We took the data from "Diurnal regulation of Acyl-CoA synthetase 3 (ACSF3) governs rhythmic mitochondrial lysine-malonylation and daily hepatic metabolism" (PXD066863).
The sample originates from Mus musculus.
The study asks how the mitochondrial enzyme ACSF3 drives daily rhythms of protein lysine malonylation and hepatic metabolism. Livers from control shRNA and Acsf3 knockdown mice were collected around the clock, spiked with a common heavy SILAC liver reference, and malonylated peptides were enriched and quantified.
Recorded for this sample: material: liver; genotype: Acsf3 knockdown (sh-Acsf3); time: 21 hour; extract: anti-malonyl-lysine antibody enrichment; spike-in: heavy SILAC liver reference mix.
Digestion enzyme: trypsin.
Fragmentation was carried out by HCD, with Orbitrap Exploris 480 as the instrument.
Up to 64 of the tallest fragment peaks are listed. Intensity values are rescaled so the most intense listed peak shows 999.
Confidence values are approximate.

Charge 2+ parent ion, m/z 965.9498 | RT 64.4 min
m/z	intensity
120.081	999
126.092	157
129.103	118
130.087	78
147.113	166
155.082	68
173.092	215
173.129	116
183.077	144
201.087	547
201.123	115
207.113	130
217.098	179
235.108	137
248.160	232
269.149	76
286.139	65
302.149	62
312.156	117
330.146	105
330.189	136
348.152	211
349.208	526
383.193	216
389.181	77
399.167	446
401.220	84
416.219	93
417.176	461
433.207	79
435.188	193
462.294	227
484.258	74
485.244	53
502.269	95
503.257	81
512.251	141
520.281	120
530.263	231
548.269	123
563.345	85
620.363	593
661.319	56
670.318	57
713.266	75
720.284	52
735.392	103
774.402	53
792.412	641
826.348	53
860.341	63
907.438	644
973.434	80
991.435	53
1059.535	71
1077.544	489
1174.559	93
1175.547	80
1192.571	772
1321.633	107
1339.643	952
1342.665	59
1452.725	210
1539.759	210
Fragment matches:
- 147.113: y1
- 248.160: y2
- 349.208: y3
- 462.294: y4
- 563.345: y5
- 620.363: y6
- 735.392: y7
- 792.412: y8
- 907.438: y9
- 201.087: b2
- 348.152: b3
- 435.188: b4
- 548.269: b5
- 129.103: y1-H2O
- 130.087: y1-NH3
- 774.402: y8-H2O
- 183.077: b2-H2O
- 330.146: b3-H2O
- 417.176: b4-H2O
- 530.263: b5-H2O
- 173.092: a2
- 520.281: a5
- 173.129: internal SL-CO
- 201.123: internal SL
- 207.113: internal FS-CO
- 217.098: internal FS-H2O
- 235.108: internal FS
- 120.081: imm F
Suggested sequence: EAFSLFDK[+86.0004]DGDGTITTK
Chance of being right: 99%
Modifications: malonylation on K8
Mass error: +0.4 ppm
Intensity explained: 57%
Bond coverage: 13 of 16
Precursor neutral mass: 1929.885 Da
Residues whose order the peaks leave open: E1-A2, F6-K8